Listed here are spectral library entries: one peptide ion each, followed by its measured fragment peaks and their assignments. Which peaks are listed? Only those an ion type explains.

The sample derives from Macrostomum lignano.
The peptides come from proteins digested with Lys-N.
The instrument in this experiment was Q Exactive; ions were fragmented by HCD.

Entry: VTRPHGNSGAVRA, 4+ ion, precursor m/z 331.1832
101.072/3 (int. GA-CO)
110.072/15 (imm. H)
112.087/8 (imm. R-NH3)
127.051/5 (int. SG-H2O)
129.066/2 (int. GA)
143.118/8 (int. AV-CO)
145.061/3 (int. SG)
171.113/4 (int. AV)
172.072/4 (int. GN)
173.129/7 (a2)
201.124/3 (b2)
208.635/4 (y4++)
229.130/19 (y2-NH3)
235.119/5 (int. PH)
241.093/3 (int. GNS-H2O)
246.157/31 (y2)
256.177/6 (int. VR)
258.157/3 (int. TR)
259.104/3 (int. GNS)
296.172/12 (b5++)
324.683/20 (b6++)
327.215/4 (y3-H2O)
328.198/3 (y3-NH3)
345.225/100 (y3)
355.210/3 (int. TRP)
357.225/9 (b3)
372.699/5 (b7-H2O++)
381.705/43 (b7++)
416.215/28 (b8-H2O++)
416.262/45 (y4)
425.220/15 (b8++)
444.726/17 (b9-H2O++)
453.731/17 (b9++)
473.284/8 (y5)
492.269/3 (int. TRPH)
563.342/2 (a5)
591.338/9 (b5)
648.361/5 (b6)
Est. probability: 99%

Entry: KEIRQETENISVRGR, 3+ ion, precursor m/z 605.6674
101.072/10 (imm. Q)
101.108/3 (a1)
102.056/8 (imm. E)
112.088/9 (imm. R-NH3)
157.109/3 (y1-H2O)
175.119/12 (y1)
187.108/4 (int. SV)
232.141/10 (y2)
240.135/8 (b2-H2O)
244.158/4 (y4++)
287.675/5 (y5++)
344.216/4 (y6++)
392.723/4 (b6++)
401.239/38 (y7++)
465.760/4 (y8++)
470.284/9 (y4-NH3)
507.766/6 (b8++)
516.286/21 (y9++)
519.954/100 (y13+++)
527.335/4 (b4)
556.273/5 (b9-NH3++)
557.317/27 (y5-NH3)
562.967/4 (y14+++)
564.789/13 (b9++)
574.344/11 (y5)
580.806/4 (y10++)
599.664/21 (precursor-H2O+++)
599.993/81 (precursor-NH3+++)
621.330/5 (b10++)
636.324/3 (y11-NH3++)
644.835/14 (y11++)
670.401/5 (y6-NH3)
770.915/13 (y13-NH3++)
784.437/11 (b6)
820.942/3 (b14++)
835.437/15 (y14-NH3++)
986.532/3 (a8)
1014.525/10 (b8)
1128.568/6 (b9)
Est. probability: 99%

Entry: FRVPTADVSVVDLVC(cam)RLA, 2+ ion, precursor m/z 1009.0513
120.081/11 (imm. F)
133.043/4 (imm. C(cam))
171.113/2 (int. PT-CO)
187.108/2 (int. VS)
199.108/3 (int. PT)
203.139/2 (y2)
252.135/2 (int. PTA-H2O)
260.106/2 (int. VC(cam))
270.145/2 (int. PTA)
287.150/53 (b2-NH3)
304.177/37 (b2)
317.138/2 (int. C(cam)R)
328.186/3 (int. VDL)
342.214/4 (y3-NH3)
359.241/6 (y3)
375.250/11 (a3)
385.172/12 (int. PTAD)
386.219/10 (b3-NH3)
401.203/2 (int. DVSV)
403.245/20 (b3)
478.253/3 (b9-H2O++)
484.240/7 (int. PTADV)
502.245/6 (y4-NH3)
519.272/7 (y4)
527.788/4 (b10-H2O++)
529.292/4 (int. LVC(cam)R)
618.338/5 (y5)
643.841/5 (b12++)
672.383/5 (b6)
700.382/2 (b13++)
731.424/100 (y6)
749.916/2 (b14++)
770.382/2 (b7-NH3)
787.410/85 (b7)
807.930/6 (y15++)
829.428/2 (y7-NH3)
846.451/8 (y7)
886.479/6 (b8)
907.983/21 (b16++)
927.002/2 (y17-NH3++)
935.517/2 (y17++)
945.519/6 (y8)
955.496/2 (b9-H2O)
956.501/2 (b9-H2O isotope)
964.531/9 (b17++)
1000.045/10 (precursor-H2O++)
1000.543/19 (precursor-NH3++)
1044.588/7 (y9)
1072.579/6 (b10)
1131.621/12 (y10)
1143.658/2 (a11)
1171.649/7 (b11)
1230.688/55 (y11)
1286.674/59 (b12)
1328.696/2 (y12-NH3)
1345.714/7 (y12)
1399.756/5 (b13)
1416.752/4 (y13)
1470.830/2 (a14)
1498.827/7 (b14)
1517.789/3 (y14)
1614.854/22 (y15)
1713.920/8 (y16)
Est. probability: 99%

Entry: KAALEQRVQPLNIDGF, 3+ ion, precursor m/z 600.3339
101.072/3 (imm. Q)
101.108/2 (a1)
102.056/3 (imm. E)
120.081/100 (imm. F)
145.061/3 (int. DG-CO)
157.134/2 (int. AL-CO)
166.087/75 (y1)
173.056/4 (int. DG)
182.129/2 (b2-H2O)
183.113/4 (b2-NH3)
183.150/10 (int. PL-CO)
185.129/2 (int. AL)
200.140/13 (b2)
201.124/4 (int. ID-CO)
205.098/3 (y2-H2O)
211.145/7 (int. PL)
223.108/34 (y2)
228.135/7 (int. VQ)
229.119/5 (int. ID)
253.166/3 (b3-H2O)
254.149/2 (b3-NH3)
271.177/4 (b3)
320.125/4 (y3-H2O)
325.187/19 (int. VQP)
338.135/3 (y3)
343.162/2 (int. NID)
384.261/3 (b4)
399.235/2 (b7++)
433.209/2 (y4-H2O)
438.271/2 (int. VQPL)
448.771/2 (b8++)
504.286/5 (b9-NH3++)
512.295/3 (int. QRVQ)
512.799/31 (b9++)
553.299/6 (int. PLNID)
561.326/9 (b10++)
609.356/2 (b11-NH3++)
617.868/13 (b11++)
666.379/5 (b12-NH3++)
674.890/30 (b12++)
731.431/3 (b13++)
731.932/3 (b13++ isotope)
780.436/2 (b7-NH3)
788.946/4 (b14++)
797.465/3 (b7)
996.596/3 (a9)
1007.569/2 (b9-NH3)
1024.591/14 (b9)
1348.770/2 (b12)
Est. probability: 99%

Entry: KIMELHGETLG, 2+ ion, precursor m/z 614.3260
101.108/12 (a1)
102.056/10 (imm. E)
104.054/6 (imm. M)
110.072/63 (imm. H)
189.124/24 (y2)
214.192/8 (a2)
224.176/10 (b2-H2O)
225.160/10 (b2-NH3)
242.187/15 (b2)
270.109/12 (int. GET-H2O)
288.120/17 (int. GET)
290.172/6 (y3)
299.172/100 (b5-H2O++)
324.131/10 (int. HGE)
368.197/5 (b6-NH3++)
374.175/9 (int. IME)
376.710/11 (b6++)
380.194/7 (int. ELH)
405.219/11 (b7++)
425.178/7 (int. HGET)
437.215/6 (int. ELHG)
461.229/13 (b8-NH3++)
469.743/39 (b8++)
511.266/46 (b9-H2O++)
520.266/30 (b9++)
724.422/7 (a6)
726.379/9 (y7)
752.414/18 (b6)
938.481/10 (b8)
986.463/22 (y9)
1021.515/10 (b9-H2O)
1039.526/13 (b9)
1099.547/9 (y10)
Est. probability: 99%